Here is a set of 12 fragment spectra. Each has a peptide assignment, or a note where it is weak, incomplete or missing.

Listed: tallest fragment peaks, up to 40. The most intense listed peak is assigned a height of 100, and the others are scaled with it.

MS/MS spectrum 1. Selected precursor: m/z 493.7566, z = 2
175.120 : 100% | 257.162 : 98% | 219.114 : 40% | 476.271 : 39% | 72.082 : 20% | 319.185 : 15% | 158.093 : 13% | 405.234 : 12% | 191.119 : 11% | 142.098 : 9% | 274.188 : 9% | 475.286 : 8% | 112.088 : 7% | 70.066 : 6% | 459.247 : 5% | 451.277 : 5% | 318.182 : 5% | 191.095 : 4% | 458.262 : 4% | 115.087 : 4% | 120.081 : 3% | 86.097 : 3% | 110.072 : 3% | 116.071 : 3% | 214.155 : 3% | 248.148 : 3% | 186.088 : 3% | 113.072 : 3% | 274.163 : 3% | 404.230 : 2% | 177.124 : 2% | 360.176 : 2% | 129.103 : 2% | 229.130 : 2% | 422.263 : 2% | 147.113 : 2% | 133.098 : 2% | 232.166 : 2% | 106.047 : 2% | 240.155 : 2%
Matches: no peptide assigned

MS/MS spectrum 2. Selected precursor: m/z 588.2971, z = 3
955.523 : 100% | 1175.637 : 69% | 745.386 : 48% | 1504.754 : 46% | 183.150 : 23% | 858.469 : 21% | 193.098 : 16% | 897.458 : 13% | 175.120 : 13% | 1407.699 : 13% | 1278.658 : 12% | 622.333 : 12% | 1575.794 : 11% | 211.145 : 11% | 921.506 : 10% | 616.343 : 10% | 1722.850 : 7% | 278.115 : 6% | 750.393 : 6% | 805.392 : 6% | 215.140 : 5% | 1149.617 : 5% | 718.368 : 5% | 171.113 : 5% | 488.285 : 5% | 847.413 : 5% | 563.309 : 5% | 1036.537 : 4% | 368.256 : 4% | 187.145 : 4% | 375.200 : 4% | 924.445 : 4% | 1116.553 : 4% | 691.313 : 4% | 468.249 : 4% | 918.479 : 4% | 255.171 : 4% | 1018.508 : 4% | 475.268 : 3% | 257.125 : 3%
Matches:
1) GAAGAPVTDAATAPPADGPR | less likely
Peaks accounted for: y_1 at 175.120, b_4 at 257.125, y_15^2 at 718.368

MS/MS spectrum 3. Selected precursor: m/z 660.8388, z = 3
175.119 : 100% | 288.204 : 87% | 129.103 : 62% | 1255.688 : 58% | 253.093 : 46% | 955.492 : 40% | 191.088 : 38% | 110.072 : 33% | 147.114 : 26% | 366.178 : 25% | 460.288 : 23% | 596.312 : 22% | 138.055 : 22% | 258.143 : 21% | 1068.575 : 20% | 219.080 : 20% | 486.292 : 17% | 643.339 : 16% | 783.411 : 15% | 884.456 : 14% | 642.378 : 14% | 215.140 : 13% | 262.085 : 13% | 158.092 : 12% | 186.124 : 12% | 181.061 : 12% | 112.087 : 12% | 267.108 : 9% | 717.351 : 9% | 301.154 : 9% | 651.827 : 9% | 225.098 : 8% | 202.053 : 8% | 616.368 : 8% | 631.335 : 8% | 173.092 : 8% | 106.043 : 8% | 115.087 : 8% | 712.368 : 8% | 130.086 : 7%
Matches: no confident match

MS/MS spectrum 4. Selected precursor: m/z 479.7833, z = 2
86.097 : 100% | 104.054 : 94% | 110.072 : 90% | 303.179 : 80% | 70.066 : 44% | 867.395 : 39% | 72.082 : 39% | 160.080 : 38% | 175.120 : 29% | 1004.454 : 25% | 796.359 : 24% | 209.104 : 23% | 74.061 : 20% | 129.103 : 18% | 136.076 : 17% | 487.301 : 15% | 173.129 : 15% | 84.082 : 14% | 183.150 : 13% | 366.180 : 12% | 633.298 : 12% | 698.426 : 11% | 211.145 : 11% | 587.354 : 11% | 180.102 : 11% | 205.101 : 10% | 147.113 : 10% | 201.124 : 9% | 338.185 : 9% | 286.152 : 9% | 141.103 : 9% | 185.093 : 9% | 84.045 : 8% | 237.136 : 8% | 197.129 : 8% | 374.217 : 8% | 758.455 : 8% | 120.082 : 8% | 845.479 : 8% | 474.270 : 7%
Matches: unassigned

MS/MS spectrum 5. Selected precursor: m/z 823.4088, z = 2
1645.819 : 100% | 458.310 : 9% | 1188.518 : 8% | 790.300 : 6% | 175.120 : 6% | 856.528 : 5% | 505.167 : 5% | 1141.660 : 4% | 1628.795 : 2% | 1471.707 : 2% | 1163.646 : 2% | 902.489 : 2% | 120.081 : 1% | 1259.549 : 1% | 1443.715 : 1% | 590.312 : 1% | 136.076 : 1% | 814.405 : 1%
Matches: none found

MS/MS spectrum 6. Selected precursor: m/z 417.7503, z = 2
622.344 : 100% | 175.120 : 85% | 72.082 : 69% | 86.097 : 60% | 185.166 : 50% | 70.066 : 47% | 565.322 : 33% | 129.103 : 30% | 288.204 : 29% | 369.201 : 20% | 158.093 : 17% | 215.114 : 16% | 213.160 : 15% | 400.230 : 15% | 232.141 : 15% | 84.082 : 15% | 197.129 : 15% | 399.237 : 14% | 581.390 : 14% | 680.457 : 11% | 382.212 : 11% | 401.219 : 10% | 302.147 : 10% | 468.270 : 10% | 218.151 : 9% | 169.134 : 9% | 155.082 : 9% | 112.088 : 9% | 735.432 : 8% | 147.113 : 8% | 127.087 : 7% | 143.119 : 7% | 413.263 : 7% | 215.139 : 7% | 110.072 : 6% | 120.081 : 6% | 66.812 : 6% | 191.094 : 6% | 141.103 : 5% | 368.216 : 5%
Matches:
1) VLGPVGHR | highly likely
Chemical formula: C37H63N13O9
Theoretical neutral mass: 833.4872 Da
Intensity explained: 70%
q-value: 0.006
Source protein: 3-dehydroshikimate dehydratase (asbF, A0ABY3Z6R1)
Protein's organism: Streptomyces rimosus
Peaks accounted for: imm P at 70.066, imm V at 72.082, imm L/I at 86.097, imm H at 110.072, imm R-17 at 112.088, internal-GP-28 at 127.087, internal-GP at 155.082, y_1-17 at 158.093, internal-PV-28 at 169.134, y_1 at 175.120, a_2 at 185.166, internal-PV at 197.129, b_2 at 213.160, y_7^2 at 368.216, y_3 at 369.201, y_4 at 468.270, y_5 at 565.322, y_6 at 622.344, y_7 at 735.432

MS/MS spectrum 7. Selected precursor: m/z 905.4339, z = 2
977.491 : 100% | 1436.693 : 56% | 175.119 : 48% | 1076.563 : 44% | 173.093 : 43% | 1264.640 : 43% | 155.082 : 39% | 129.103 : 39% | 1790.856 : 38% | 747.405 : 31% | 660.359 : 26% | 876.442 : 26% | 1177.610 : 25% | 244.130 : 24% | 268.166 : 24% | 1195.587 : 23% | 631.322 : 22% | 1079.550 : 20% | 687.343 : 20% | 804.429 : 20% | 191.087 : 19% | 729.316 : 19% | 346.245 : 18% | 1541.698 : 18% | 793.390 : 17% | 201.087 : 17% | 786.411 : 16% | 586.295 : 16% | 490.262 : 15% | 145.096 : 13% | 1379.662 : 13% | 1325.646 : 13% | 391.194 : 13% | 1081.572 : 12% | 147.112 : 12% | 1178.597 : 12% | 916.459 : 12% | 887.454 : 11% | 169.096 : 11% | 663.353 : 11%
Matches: unknown

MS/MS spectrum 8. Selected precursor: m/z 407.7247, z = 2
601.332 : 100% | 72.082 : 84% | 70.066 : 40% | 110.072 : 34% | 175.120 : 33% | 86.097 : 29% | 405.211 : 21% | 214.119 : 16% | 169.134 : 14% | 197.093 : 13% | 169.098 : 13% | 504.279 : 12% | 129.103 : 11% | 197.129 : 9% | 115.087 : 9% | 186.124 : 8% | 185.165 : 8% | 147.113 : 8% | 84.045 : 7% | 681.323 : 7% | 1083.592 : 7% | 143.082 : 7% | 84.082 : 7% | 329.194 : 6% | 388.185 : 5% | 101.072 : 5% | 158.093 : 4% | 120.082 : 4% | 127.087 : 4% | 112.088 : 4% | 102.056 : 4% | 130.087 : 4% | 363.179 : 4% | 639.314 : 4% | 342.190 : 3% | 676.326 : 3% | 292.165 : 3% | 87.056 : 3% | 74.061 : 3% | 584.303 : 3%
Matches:
1) VNPVTER | more likely than not
Peaks accounted for: imm P at 70.066, imm V at 72.082, imm T at 74.061, imm E-18 at 84.045, imm N at 87.056, imm E at 102.056, imm R-17 at 112.088, y_1-17 at 158.093, internal-PV-28 at 169.134, y_1 at 175.120, a_2 at 186.124, b_2-17 at 197.093, internal-PV at 197.129, b_2 at 214.119, y_5-18^2 at 292.165, y_3-17 at 388.185, y_3 at 405.211, y_4 at 504.279, y_5-17 at 584.303, y_5 at 601.332

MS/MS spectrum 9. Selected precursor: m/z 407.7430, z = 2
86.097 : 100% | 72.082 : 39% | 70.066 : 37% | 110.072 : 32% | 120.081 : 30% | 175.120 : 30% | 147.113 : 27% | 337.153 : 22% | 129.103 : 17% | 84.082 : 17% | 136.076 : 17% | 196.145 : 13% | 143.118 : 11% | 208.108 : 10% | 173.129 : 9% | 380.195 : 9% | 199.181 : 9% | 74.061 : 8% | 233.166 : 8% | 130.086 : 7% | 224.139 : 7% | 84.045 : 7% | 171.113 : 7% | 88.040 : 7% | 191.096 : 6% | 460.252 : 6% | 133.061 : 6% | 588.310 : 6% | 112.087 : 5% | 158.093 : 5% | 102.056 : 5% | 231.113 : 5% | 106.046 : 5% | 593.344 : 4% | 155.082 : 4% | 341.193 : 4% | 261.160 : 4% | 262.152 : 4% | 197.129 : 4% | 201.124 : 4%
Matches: unassigned

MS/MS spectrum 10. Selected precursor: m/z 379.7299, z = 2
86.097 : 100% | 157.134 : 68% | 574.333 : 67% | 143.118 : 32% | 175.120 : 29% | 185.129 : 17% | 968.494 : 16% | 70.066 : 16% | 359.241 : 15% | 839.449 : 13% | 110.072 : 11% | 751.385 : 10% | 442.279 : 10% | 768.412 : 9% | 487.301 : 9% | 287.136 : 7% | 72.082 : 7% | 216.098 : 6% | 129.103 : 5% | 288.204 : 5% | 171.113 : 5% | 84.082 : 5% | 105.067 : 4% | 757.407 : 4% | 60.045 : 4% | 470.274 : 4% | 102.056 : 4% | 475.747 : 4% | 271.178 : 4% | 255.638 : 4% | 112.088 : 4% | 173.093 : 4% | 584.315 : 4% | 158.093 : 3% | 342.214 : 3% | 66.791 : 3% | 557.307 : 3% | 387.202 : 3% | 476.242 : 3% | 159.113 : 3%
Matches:
1) ALSQAIR | highly likely
Chemical formula: C32H59N11O10
Theoretical neutral mass: 757.4446 Da
Intensity explained: 66%
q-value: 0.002
Source protein: ATP-dependent Clp protease ATP-binding subunit ClpC1 (clpC4, A0ABY3Z1N9)
Protein's organism: Streptomyces rimosus
Peaks accounted for: imm S at 60.045, imm L/I at 86.097, imm R-17 at 112.088, a_2 at 157.134, y_1-17 at 158.093, y_1 at 175.120, b_2 at 185.129, internal-SQ at 216.098, y_2-17 at 271.178, internal-SQA at 287.136, y_2 at 288.204, y_3-17 at 342.214, y_3 at 359.241, y_4-17 at 470.274, y_4 at 487.301, y_5-17 at 557.307, y_5 at 574.333

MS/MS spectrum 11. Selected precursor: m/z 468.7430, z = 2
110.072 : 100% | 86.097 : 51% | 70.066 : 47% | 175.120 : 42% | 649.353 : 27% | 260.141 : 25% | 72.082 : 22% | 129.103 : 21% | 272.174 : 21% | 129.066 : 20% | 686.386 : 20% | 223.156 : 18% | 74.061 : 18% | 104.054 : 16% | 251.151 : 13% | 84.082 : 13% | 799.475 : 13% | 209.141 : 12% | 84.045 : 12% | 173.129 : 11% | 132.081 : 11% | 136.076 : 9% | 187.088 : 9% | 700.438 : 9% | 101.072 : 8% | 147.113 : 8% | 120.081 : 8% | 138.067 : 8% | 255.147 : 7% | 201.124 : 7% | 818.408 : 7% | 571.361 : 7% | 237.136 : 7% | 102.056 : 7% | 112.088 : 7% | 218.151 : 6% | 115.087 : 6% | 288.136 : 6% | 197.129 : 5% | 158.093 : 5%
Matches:
1) TWGSSSLAK | about even
Peaks accounted for: a_1 at 74.061, imm K-17 at 84.082, imm L/I at 86.097, y_1-18 at 129.103, y_1 at 147.113, y_2-17 at 201.124, y_2 at 218.151, a_2 at 260.141, b_2 at 288.136, y_7 at 649.353, y_8-17 at 818.408

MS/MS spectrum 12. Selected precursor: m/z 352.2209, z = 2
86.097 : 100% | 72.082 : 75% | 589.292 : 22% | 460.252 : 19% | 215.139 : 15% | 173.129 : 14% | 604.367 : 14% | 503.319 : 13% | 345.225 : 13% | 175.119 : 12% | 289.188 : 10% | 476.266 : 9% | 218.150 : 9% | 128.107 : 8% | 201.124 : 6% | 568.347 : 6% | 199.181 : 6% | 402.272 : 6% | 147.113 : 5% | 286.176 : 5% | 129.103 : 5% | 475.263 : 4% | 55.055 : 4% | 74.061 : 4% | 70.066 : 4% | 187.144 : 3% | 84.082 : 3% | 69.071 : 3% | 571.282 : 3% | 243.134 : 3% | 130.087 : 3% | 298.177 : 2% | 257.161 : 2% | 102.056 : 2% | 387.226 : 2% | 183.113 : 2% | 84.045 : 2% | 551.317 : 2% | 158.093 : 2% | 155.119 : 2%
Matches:
1) VTTLAAK | highly likely
Chemical formula: C31H58N8O10
Theoretical neutral mass: 702.4276 Da
Intensity explained: 69%
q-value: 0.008
Source protein: Serine hydroxymethyltransferase (glyA1, A0ABY3YXY0)
Protein's organism: Streptomyces rimosus
Peaks accounted for: imm V at 72.082, imm T at 74.061, imm K-17 at 84.082, imm L/I at 86.097, y_1-18 at 129.103, y_1-17 at 130.087, y_1 at 147.113, a_2 at 173.129, b_2-18 at 183.113, internal-TL-28 at 187.144, b_2 at 201.124, internal-TL at 215.139, y_2 at 218.150, internal-TLA at 286.176, y_3 at 289.188, internal-TTLA at 387.226, y_4 at 402.272, y_5 at 503.319, y_6 at 604.367

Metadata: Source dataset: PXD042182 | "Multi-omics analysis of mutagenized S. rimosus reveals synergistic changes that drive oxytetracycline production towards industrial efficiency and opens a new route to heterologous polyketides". Sample from Streptomyces rimosus subsp. rimosus. Digestion was done with trypsin. MS/MS acquired on Q Exactive HF. The peak lists were processed by MaxQuant, which moves fragments of known charge to their 1+ m/z.